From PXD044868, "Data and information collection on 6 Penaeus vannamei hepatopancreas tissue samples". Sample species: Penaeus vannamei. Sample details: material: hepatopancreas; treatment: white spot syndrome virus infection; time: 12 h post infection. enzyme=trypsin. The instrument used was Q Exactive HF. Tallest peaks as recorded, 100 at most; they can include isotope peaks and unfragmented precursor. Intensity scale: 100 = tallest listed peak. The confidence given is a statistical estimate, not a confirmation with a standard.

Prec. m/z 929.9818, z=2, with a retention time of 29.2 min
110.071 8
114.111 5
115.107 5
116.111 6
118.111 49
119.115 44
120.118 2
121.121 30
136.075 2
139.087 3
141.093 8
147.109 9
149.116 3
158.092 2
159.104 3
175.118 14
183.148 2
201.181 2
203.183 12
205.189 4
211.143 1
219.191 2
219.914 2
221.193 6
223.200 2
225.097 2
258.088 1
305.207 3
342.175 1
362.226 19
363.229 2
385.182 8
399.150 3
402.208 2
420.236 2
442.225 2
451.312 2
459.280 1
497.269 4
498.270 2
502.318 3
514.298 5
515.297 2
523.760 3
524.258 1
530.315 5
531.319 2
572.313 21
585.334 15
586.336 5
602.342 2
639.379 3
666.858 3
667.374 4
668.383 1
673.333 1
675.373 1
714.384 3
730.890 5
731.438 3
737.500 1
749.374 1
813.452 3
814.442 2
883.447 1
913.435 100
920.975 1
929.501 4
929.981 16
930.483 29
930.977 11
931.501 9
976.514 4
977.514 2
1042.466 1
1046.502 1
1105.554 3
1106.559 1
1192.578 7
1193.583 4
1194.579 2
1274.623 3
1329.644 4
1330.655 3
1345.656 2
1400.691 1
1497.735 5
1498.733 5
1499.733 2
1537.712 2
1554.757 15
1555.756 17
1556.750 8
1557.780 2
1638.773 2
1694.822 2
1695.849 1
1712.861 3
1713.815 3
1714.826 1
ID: [+304.2054]-GPAHSEYVEAPLER (prob. 0.99)
Mods: an iTRAQ 8-plex tag on the N-terminus | Elemental formula: C75[13C]7H127N22[15N]O26 | Source protein: Alpha glucosidase (C7M84_014136, A0A423SUA5) | Protein positions: 764-777
Fragment annotation: 110.071 = imm. H | 114.111 = reporter ion | 115.107 = reporter ion | 116.111 = reporter ion | 118.111 = reporter ion | 119.115 = reporter ion | 120.118 = reporter ion | 121.121 = reporter ion | 136.075 = imm. Y | 158.092 = y1-NH3 | 175.118 = y1 | 362.226 = b1 | 363.229 = b1 iso1 | 459.280 = b2 | 497.269 = y4-NH3 | 498.270 = y4-NH3 iso1 | 502.318 = a3 | 514.298 = y4 | 515.297 = y4 iso1 | 523.760 = b7++ | 524.258 = b7++ iso1 | 530.315 = b3 | 531.319 = b3 iso1 | 585.334 = y5 | 586.336 = y5 iso1 | 667.374 = b4 | 668.383 = b4 iso1 | 673.333 = b10++ | 714.384 = y6 | 749.374 = y13++ | 813.452 = y7 | 883.447 = b6 | 920.975 = parent-H2O++ | 929.981 = parent++ | 930.483 = parent++ iso1 | 930.977 = parent++ iso2 | 976.514 = y8 | 977.514 = y8 iso1 | 1046.502 = b7 | 1105.554 = y9 | 1106.559 = y9 iso1 | 1192.578 = y10 | 1193.583 = y10 iso1 | 1194.579 = y10 iso2 | 1274.623 = b9 | 1329.644 = y11 | 1330.655 = y11 iso1 | 1345.656 = b10 | 1400.691 = y12 | 1497.735 = y13 | 1498.733 = y13 iso1 | 1499.733 = y13 iso2